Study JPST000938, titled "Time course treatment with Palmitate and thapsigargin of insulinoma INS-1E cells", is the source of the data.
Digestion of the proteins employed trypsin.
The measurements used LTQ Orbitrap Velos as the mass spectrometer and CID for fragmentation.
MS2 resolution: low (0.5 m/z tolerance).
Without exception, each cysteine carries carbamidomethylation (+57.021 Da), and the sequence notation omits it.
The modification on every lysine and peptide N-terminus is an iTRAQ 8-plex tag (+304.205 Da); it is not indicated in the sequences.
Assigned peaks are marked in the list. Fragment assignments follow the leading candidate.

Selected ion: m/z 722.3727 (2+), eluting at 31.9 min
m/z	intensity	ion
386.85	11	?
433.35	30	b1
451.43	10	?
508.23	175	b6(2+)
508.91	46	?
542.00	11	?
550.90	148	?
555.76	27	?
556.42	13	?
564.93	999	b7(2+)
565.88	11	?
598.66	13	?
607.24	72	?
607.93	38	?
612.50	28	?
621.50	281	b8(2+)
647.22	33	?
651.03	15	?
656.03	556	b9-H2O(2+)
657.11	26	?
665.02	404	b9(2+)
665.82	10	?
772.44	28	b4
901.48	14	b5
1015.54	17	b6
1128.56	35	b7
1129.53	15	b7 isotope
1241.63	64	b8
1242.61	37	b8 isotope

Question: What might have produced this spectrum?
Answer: QSHDENLISP
Chance of being right: 99%

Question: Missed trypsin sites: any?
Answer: Missed cleavages: none.